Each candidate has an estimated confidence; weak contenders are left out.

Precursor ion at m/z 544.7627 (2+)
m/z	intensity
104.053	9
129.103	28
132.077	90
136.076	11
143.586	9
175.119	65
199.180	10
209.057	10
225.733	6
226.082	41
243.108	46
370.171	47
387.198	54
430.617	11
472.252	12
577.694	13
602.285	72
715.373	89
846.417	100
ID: NQMITNPDR [99%]
Modified residues: none
Formula: C43H73N15O16S
Monoisotopic mass: 1087.5080 Da
Explained intensity: 72%
Bonds covered: 5 of 8
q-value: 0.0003
Precursor neutral mass: 1087.511 Da
Ions assigned: 104.053 -> Imm-M | 175.119 -> y1 | 226.082 -> b2-NH3 | 243.108 -> b2 | 370.171 -> y3-NH3 | 387.198 -> y3 | 602.285 -> y5 | 715.373 -> y6 | 846.417 -> y7

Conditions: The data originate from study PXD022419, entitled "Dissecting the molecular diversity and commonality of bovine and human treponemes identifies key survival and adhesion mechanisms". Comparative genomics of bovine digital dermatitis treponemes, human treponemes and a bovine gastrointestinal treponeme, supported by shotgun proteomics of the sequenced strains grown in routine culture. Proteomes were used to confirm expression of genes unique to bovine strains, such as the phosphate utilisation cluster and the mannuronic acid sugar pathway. Conditions of this sample: organism: Treponema pedis; material: cell pellet. The protease used was trypsin. Instrument used: Q Exactive.